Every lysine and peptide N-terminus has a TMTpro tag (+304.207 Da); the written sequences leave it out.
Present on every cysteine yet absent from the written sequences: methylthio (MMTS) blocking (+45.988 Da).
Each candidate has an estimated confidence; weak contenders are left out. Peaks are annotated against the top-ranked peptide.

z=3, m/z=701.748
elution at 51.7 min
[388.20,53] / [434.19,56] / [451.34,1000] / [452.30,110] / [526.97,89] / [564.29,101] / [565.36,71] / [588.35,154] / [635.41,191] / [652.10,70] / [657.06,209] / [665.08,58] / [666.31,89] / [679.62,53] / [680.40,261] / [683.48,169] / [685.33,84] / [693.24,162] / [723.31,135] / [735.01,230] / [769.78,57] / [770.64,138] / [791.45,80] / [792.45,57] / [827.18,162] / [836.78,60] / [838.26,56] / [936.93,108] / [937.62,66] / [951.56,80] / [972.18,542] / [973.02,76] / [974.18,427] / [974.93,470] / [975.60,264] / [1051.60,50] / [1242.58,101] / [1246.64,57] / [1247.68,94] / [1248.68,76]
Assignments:
- 451.34: y(1)
- 564.29: y(2)
- 635.41: y(3)
- 791.45: y(5)
- 1051.60: y(7)
- 657.06: b(6)^2
- 685.33: b(7)^2
- 735.01: b(8)^2
- 770.64: b(9)^2
- 827.18: b(10)^2
- 434.19: y(1)-NH3
- 452.30: y(1) isotope
Peptide call: GEKEMEGVALK
Estimated confidence: 0.99
Modifications: only the fixed ones
Formula: C74[13C]21H162N16[15N]6O27S
Share of listed intensity explained: 38%
Bonds covered: 6 of 10
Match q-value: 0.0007
Order taken from the database: G1-E4, M5-E6

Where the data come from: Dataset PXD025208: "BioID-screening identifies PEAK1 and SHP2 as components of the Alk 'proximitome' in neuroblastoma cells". The material is from Homo sapiens. Sample conditions: strain: neuroblastoma cell line expressing inducible ALK-BirA*; material: cells; extract: streptavidin pull-down of biotinylated proteins. The protease used was trypsin. Mass spectrometer: Orbitrap Fusion Lumos. Fragmentation method: CID. Expect fragment mass errors of up to 0.5 m/z.